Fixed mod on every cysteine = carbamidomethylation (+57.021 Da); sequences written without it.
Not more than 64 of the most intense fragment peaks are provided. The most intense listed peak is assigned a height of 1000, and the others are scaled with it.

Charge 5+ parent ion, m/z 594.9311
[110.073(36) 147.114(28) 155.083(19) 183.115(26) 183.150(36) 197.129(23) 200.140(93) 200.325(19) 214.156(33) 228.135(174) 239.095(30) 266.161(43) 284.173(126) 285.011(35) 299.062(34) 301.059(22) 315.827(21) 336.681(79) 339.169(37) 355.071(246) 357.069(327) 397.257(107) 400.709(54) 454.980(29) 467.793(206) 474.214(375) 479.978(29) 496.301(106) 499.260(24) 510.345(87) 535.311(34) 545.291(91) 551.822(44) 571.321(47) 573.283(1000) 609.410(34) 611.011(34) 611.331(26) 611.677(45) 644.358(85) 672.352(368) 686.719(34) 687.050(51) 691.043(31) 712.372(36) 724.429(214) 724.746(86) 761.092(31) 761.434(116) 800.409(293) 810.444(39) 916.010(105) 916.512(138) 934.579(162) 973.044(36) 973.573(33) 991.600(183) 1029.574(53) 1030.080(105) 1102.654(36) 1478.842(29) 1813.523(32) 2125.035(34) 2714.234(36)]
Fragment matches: 147.114 -> y1 +K, 284.173 -> y2 +H, 397.257 -> y3 +I, 510.345 -> y4 +I, 609.410 -> y5 +V, 934.579 -> y8 +PLD, 467.793 -> y8(2+), 991.600 -> y9 +G, 496.301 -> y9(2+), 916.010 -> y16(2+), 611.011 -> y16(3+), 1029.574 -> y18(2+) +NL, 686.719 -> y18(3+), 474.214 -> b4, 573.283 -> b5 +V, 672.352 -> b6 +V, 336.681 -> b6(2+), 800.409 -> b7 +Q, 400.709 -> b7(2+), 266.161 -> y2-18, 551.822 -> y10-17(2+), 545.291 -> a5, 644.358 -> a6, 155.083 -> int(GP), 200.140 -> int(VQ-28), 228.135 -> int(VQ), 110.073 -> imm. H, 687.050 -> y18(3+) isotope, 916.512 -> y16(2+) isotope, 1030.080 -> y18(2+) isotope
Candidate peptides:
1) RGMEVVQLNLSRPIEEQGPLDVIIHK (prob. 0.99)
Formula: C130H220N38O39S | Calculated mass: 2969.6121 Da | Error: +2.4 ppm | Source protein: Inositol-tetrakisphosphate 1-kinase (ITPK1, Q13572) | Organism: Homo sapiens | Precursor neutral mass: 2969.619 Da

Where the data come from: Sample origin: Homo sapiens. Enzymatic digestion was performed using trypsin. Fragmentation was done with HCD.